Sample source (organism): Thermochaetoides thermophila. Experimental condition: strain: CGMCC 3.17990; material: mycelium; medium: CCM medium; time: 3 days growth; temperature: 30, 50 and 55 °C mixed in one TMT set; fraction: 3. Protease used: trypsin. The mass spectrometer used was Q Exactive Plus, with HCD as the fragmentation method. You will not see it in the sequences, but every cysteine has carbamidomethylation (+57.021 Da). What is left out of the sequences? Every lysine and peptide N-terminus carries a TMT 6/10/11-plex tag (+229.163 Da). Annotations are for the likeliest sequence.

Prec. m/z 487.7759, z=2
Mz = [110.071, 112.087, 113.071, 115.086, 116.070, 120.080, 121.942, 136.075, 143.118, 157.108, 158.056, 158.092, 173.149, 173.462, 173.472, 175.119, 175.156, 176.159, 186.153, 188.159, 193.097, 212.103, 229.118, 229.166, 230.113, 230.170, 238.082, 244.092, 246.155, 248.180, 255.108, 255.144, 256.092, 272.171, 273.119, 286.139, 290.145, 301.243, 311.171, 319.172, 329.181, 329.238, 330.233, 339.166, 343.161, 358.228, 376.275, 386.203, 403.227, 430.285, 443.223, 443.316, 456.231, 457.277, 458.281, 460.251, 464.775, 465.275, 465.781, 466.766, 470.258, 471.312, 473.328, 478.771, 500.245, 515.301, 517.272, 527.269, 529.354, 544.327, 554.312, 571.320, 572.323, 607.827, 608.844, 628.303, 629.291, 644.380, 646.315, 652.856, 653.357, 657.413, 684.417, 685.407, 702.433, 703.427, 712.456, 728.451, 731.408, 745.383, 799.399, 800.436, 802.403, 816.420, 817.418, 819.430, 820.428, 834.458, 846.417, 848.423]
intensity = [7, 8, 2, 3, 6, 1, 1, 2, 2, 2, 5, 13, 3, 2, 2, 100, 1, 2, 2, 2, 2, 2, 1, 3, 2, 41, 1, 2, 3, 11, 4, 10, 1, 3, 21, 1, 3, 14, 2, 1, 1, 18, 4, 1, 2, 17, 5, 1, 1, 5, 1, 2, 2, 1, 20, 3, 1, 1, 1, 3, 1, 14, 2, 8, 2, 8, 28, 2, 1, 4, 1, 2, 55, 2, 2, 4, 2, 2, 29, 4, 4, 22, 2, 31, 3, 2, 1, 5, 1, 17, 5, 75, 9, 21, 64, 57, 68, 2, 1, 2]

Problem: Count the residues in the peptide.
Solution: Peptide length = 7 residues.

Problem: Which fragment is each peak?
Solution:
mz,ion
112.09,Imm-R-NH3
157.11,y1-H2O
158.09,y1-NH3
175.12,y1
229.12,ID internal
230.17,cleaved tag
244.09,EGG internal
273.12,y2-NH3
286.14,GID internal
290.15,y2
301.24,a1
329.24,b1
343.16,GGID internal
386.20,y3-NH3
403.23,y3
430.29,a2
443.22,y4-NH3
458.28,b2
460.25,y4
478.77,parent-H2O^2+
500.25,y5-NH3
515.30,b3
517.27,y5
544.33,a4
554.31,b4-H2O
572.32,b4
628.30,y6-H2O
629.29,y6-NH3
646.32,y6
657.41,a5
685.41,b5
800.44,b6

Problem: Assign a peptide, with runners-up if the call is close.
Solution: VEGGIDR [0.99]